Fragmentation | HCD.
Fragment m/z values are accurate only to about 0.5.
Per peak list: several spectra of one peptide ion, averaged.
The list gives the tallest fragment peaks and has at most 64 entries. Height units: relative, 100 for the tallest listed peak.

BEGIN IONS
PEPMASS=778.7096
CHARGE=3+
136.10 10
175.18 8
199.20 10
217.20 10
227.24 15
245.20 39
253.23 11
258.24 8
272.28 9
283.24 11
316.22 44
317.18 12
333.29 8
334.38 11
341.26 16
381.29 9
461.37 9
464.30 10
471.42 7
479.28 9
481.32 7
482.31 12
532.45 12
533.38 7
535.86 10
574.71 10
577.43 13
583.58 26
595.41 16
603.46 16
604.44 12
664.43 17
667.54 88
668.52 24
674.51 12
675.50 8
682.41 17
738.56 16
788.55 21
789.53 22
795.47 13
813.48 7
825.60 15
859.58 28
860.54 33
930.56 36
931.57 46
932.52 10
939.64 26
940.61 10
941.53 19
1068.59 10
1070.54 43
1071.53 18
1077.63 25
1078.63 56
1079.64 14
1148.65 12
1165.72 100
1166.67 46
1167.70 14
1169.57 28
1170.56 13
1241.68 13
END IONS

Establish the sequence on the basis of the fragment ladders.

Taking the precursor at m/z 778.7096 with its charge of 3+, we get a neutral mass of 2333.107 Da.

y ions: C-terminus first, starting mass water plus a proton (19.018):
y1 175.18: +156.16 = R
y2 272.28: +97.10 = P
y? 667.54: +395.26 = an open gap
y? 738.56: +71.02 = A
y? 825.60: +87.04 = S
y? 939.64: +114.04 = N
y? 1068.59: +128.95 = E
y? 1165.72: +97.13 = P
From the final y ion to the full peptide (MH+): 1168.39 = an open gap

The b ions, taken from the N-terminus, build up from a proton (1.007):
b2 253.23: +252.22 = a gap (could be D + H, in either order)
b3 381.29: +128.06 = K/Q
b4 482.31: +101.02 = T
b5 595.41: +113.10 = L/I
b6 682.41: +87.00 = S
b7 813.48: +131.07 = M
b8 941.53: +128.05 = K/Q
b9 1070.54: +129.01 = E
b10 1169.57: +99.03 = V

Combined: [gap 252.22](K/Q)TLSM(K/Q)EVPENSA[gap 395.26]PR. These steps give only the mass of each gap. Any L could be I.

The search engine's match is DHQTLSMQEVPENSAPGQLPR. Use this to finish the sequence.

DH weighs 252.086, for the gap of 252.22.
PGQL weighs 395.217, for the gap of 395.26.
Peptide mass: 2333.107 Da (calculated).

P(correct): 99%
Labelled peaks: {"1165.72": "y11", "667.54": "y6", "1166.67": "y11 isotope", "1070.54": "b9", "1169.57": "b10", "583.58": "y11++", "939.64": "y9", "668.52": "y6 isotope", "941.53": "b8", "1071.53": "b9 isotope", "664.43": "b6-H2O", "682.41": "b6", "738.56": "y7", "595.41": "b5", "825.60": "y8", "795.47": "b7-H2O", "577.43": "b5-H2O", "1170.56": "b10 isotope", "1148.65": "y11-NH3", "482.31": "b4", "334.38": "y6++", "253.23": "b2", "1068.59": "y10", "940.61": "y9 isotope", "535.86": "b9++", "464.30": "b4-H2O", "272.28": "y2", "381.29": "b3", "175.18": "y1", "471.42": "b8++", "813.48": "b7"}